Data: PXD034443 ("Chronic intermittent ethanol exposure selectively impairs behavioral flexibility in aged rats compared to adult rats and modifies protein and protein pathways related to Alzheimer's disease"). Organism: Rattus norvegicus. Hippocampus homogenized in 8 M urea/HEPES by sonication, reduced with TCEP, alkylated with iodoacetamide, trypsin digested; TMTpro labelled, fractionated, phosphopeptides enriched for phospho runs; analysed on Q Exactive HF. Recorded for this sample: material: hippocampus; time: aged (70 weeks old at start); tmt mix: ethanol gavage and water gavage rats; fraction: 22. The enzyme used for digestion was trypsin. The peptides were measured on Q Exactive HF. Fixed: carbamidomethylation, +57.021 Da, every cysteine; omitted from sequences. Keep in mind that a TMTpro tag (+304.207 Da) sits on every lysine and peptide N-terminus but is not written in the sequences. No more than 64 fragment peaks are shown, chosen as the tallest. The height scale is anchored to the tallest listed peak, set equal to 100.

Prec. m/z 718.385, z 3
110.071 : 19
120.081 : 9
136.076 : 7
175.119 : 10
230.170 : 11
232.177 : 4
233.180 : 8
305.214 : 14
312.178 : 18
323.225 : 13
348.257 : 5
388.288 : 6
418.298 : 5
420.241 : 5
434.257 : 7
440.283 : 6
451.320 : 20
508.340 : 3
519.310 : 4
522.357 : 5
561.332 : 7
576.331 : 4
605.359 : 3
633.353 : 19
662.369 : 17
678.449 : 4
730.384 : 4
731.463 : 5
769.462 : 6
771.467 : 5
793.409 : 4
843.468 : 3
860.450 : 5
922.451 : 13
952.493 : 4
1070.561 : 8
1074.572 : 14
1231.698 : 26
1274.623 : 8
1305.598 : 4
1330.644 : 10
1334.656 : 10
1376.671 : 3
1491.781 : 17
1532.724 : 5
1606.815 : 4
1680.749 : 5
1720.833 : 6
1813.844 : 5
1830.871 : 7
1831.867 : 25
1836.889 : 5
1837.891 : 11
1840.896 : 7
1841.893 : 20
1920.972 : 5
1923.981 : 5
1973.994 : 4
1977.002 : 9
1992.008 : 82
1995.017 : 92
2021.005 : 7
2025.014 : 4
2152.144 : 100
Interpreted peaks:
- immonium Y, 136.08
- cleaved tag, 305.21
- b1, 434.26
- y1, 451.32
- y2, 522.36
- y9++, 605.36
- b3, 662.37
- y4, 678.45
- b4, 793.41
- y13++, 860.45
- b8, 1305.60
- y11, 1491.78
- b11, 1532.72
- y12, 1606.82
Proposed peptides:
1) ELDMEPYTVAGVAK, carrying a sodium ion in place of a proton (+21.982 Da) at an undetermined site (toss-up)